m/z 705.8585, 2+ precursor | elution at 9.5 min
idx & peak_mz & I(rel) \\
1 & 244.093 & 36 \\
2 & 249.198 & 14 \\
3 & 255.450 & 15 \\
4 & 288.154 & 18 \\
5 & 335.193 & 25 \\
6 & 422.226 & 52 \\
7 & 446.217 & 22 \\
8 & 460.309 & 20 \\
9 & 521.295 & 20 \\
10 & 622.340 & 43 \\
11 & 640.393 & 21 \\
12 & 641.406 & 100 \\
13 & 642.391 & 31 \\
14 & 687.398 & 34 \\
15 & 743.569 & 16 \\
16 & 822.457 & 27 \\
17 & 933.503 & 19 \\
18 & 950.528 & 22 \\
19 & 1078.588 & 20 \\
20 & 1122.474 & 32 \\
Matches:
1) SSSAQQK[+72.0211]TVSSTK (confidence 90%)
Modified residues: lactylation on K7; Molecular formula: C56H99N17O25; Monoisotopic mass: 1409.6998 Da; Error: +1.9 ppm; Share of listed intensity explained: 48%; Order not shown by the fragments: S1-A4, S11-K13
Peak identities: y4 422.226 | y6 622.340 | b3-H2O 244.093 | y7 822.457 | y3 335.193 | y8 950.528 | y9 1078.588 | y5 521.295 | y8-NH3 933.503 | int(TVS) 288.154

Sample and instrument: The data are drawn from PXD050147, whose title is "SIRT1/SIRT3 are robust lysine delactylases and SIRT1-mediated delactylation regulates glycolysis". Organism of origin: Homo sapiens. Recorded for this sample: strain: HepG2; material: cells; health: hepatoblastoma; genotype: wild type; extract: lysine lactylation peptide enrichment (pan anti-Kla). Digestion of the proteins employed trypsin. Data were collected with HCD fragmentation on Q Exactive HF.